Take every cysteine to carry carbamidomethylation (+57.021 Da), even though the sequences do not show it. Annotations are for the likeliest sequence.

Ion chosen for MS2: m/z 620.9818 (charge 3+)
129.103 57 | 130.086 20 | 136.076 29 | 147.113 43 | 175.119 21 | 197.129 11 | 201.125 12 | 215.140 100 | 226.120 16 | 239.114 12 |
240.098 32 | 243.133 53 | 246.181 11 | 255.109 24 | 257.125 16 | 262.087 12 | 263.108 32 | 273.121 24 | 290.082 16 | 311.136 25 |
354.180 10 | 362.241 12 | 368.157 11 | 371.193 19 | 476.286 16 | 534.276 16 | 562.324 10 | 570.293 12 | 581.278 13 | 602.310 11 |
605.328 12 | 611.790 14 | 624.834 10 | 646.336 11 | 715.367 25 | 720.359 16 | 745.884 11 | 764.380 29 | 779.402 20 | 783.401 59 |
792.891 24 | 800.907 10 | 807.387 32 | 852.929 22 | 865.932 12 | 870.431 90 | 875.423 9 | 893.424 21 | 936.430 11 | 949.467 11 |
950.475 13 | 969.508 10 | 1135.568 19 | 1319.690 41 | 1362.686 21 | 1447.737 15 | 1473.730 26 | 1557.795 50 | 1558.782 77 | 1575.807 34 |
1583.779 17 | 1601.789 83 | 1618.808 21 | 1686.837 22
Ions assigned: 129.103 y1-H2O | 130.086 y1-NH3 | 147.113 y1 | 215.140 a2 | 243.133 b2 | 371.193 b3 | 476.286 y4 | 570.293 b5 | 581.278 y10-NH3^2 | 605.328 y5 | 646.336 y11^2 | 720.359 y6 | 745.884 y13^2 | 779.402 b7-H2O | 800.907 y14-H2O^2 | 807.387 y7 | 865.932 y15-NH3^2 | 936.430 y8 | 1362.686 y12 | 1473.730 y13-NH3 | 1601.789 y14-NH3 | 1618.808 y14
Possible sequences:
#1 LEQQALNKESDEASK(+43.01)K, probability 50%
#2 LEQQALNK(+43.01)ESDEASKK, probability 15%
#3 other, probability 35%
These differ only in where the modification sits.
Observed mass: 1859.924 Da

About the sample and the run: Sample species: Enterobacter cloacae. Digested with trypsin. What were the spectra measured on? Q Exactive Plus. The peak lists were processed by MaxQuant, which moves fragments of known charge to their 1+ m/z.